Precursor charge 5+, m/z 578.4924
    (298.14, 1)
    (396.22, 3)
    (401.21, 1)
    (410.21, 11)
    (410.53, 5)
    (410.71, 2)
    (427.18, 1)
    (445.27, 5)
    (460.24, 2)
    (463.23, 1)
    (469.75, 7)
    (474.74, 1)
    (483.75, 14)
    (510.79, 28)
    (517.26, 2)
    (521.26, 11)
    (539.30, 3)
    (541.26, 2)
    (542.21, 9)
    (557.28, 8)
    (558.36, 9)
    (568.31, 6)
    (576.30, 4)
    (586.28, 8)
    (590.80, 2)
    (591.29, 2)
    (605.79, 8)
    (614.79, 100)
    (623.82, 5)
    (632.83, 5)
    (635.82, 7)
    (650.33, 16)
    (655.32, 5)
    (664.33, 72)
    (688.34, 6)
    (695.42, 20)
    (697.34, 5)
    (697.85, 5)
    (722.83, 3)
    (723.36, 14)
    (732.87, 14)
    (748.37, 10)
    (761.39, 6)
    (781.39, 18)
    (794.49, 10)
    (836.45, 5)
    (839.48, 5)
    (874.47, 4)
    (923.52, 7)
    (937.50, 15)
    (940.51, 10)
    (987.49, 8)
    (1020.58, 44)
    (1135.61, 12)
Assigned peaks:
- y4, 445.27
- y5 +L, 558.36
- y6 +H, 695.42
- y7 +V, 794.49
- y8 +E, 923.52
- y9 +P, 1020.58
- y9 2+, 510.79
- y10 +D, 1135.61
- y10 2+, 568.31
- y11 2+ +E, 632.83
- y13 2+ +AE, 732.87
- y14 2+ +P, 781.39
- y14 3+, 521.26
- b7 2+, 483.75
- b8 2+ +F, 557.28
- b9 2+ +D, 614.79
- b10 2+ +V, 664.33
- b12 2+ +PA, 748.37
- y11-H2O 2+, 623.82
- y12-H2O 2+, 688.34
- b6-H2O 2+, 401.21
- b7-H2O 2+, 474.74
- b9-H2O 2+, 605.79
- b10-H2O 2+, 655.32
- internal PAE, 298.14
- internal PAEE, 427.18
- internal PEVH, 463.23
- internal PAEED, 542.21
Assignment: RK(cam)PQDHFFDVPAEEDPEVHLGQLK (confidence 40%); alternatively RKPQDH(cam)FFDVPAEEDPEVHLGQLK (confidence 20%); alternatively RKPQD(cam)HFFDVPAEEDPEVHLGQLK (confidence 10%)
These differ only in where the modification sits.

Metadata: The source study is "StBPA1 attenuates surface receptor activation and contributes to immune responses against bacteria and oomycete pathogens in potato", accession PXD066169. The sample was obtained from Solanum tuberosum. Conditions of this sample: material: recombinant protein (GST-StBPA) in vitro kinase reaction; treatment: MBP-StBAK1 kinase domain. Digestion: trypsin. Which instrument? Q Exactive.